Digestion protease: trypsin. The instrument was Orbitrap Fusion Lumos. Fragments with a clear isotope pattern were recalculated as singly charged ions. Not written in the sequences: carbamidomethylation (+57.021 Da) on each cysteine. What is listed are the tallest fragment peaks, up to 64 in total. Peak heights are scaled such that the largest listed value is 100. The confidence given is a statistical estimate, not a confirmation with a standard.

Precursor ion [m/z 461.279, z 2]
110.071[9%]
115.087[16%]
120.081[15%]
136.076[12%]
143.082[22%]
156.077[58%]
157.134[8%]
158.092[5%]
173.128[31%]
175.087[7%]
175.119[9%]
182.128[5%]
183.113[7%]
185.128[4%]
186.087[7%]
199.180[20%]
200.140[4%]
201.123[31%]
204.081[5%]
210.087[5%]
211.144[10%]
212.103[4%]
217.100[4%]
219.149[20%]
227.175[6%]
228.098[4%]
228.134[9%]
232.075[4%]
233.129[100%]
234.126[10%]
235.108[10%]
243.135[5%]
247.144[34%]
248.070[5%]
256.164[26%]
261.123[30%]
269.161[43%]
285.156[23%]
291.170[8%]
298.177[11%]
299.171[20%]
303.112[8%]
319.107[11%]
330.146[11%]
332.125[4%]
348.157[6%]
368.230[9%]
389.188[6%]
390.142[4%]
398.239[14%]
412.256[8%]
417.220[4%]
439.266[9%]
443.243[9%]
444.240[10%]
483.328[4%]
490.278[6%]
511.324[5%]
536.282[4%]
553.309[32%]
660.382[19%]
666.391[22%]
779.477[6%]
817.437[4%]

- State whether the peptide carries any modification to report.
  The answer is no.

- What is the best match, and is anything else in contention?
  AALLNAVLH [0.99]

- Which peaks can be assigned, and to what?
    156.077 y1
  269.161 y2
  368.230 y3
  439.266 y4
  553.309 y5
  666.391 y6
  779.477 y7
  143.082 b2
  256.164 b3
  536.282 y5-17
  115.087 a2
  285.156 int. NAV
  299.171 int. LNA
  398.239 int. LNAV
  412.256 int. ALLN
  110.071 immonium H

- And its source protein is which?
  Nucleolar protein 11 (Nol11, Q8BJW5), residues 589 to 597.

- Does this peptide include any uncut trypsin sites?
  Missed sites: 0.